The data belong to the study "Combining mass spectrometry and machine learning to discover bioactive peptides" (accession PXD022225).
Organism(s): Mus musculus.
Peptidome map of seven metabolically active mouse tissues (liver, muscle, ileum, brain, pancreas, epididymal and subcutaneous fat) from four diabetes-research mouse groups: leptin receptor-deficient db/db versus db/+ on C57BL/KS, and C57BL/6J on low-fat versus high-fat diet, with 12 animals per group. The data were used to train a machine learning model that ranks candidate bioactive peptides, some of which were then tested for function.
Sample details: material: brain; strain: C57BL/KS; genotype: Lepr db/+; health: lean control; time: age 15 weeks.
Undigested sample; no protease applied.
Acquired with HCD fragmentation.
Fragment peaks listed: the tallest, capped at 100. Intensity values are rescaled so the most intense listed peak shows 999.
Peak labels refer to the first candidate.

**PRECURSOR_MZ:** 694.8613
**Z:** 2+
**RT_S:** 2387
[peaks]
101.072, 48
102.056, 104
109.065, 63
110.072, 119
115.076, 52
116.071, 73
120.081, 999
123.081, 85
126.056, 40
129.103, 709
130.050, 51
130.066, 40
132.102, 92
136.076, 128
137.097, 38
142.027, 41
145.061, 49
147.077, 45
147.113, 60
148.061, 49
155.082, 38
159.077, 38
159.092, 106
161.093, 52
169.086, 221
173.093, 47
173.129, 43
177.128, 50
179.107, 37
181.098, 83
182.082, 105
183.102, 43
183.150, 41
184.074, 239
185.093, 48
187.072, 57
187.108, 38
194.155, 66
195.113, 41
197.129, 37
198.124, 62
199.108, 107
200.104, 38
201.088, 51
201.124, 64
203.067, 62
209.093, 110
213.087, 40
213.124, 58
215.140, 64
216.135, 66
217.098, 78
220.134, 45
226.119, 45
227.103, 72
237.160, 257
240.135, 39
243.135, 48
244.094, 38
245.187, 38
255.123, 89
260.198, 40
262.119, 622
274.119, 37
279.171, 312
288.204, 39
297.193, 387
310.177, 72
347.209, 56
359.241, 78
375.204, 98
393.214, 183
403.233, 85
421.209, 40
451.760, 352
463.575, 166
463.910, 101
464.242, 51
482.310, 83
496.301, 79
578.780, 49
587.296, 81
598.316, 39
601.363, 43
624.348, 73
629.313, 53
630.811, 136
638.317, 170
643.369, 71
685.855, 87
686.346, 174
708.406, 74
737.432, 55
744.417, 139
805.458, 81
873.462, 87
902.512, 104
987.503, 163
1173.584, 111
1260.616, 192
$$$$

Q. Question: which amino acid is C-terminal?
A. Leucine or isoleucine, i.e. L/I.

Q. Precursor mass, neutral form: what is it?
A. M = (m/z − 1.00728) × 2 = 1387.708 Da.

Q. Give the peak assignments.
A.
- imm(E), 102.056
- imm(H), 110.072
- imm(F), 120.081
- y1+, 132.102
- imm(W), 159.092
- b2-H2O+, 198.124
- b2-NH3+, 199.108
- b2+, 216.135
- y2+, 288.204
- y3+, 359.241
- y4+, 496.301
- y9-NH3++, 578.780
- y9++, 587.296
- b10++, 629.313
- y10++, 630.811
- y5+, 643.369
- prec-H2O++, 685.855
- prec-NH3++, 686.346
- y6+, 744.417
- y7+, 873.462
- y8+, 987.503
- y9+, 1173.584
- y10+, 1260.616

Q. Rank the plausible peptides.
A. KSWNETFHARL - near certain

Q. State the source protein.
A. ATP synthase peripheral stalk subunit d, mitochondrial (Atp5pd, Q9DCX2), residues 32 to 42.

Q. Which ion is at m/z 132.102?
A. m/z 132.102 is y1+: the last residue (L), charge 1+.

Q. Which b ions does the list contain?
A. b2 and b10.

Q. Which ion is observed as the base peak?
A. What appears at m/z 120.081 is imm(F), namely the immonium ion of phenylalanine.